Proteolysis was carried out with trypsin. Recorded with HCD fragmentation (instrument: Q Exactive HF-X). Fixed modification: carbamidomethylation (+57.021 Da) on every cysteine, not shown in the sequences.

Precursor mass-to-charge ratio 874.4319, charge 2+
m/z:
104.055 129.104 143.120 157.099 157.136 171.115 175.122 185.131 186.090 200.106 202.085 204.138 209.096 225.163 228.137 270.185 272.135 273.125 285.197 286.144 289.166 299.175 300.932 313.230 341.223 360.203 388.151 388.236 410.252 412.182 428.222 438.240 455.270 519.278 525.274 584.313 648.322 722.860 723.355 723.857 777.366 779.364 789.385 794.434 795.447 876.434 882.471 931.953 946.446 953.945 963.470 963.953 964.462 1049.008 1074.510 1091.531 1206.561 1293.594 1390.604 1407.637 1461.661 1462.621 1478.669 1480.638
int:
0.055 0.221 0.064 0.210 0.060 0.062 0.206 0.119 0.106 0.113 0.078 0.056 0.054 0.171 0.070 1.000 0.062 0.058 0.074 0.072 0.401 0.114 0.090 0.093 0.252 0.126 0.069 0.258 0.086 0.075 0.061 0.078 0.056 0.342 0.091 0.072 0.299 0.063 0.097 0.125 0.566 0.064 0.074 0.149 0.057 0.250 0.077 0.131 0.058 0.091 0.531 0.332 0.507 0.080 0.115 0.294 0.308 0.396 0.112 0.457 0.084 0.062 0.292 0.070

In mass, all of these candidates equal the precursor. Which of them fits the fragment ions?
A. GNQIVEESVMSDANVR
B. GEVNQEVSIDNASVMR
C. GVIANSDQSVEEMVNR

Answer: C (GVIANSDQSVEEMVNR).

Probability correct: 99%
Annotation: 104.055: immonium M | 129.104: a2 | 157.099: b2 | 157.136: int(IA-CO) | 175.122: y1 | 185.131: int(IA) | 186.090: int(AN) | 202.085: int(NS) | 270.185: b3 | 273.125: int(ANS) | 289.166: y2 | 299.175: int(IAN) | 313.230: a4 | 341.223: b4 | 388.151: int(ANSD) | 388.236: y3 | 438.240: b5-NH3 | 455.270: b5 | 519.278: y4 | 525.274: b6-NH3 | 648.322: y5 | 777.366: y6 | 876.434: y7 | 946.446: y8-NH3 | 963.470: y8 | 1074.510: y9-NH3 | 1091.531: y9 | 1206.561: y10 | 1293.594: y11 | 1390.604: y12-NH3 | 1407.637: y12 | 1461.661: y13-NH3 | 1478.669: y13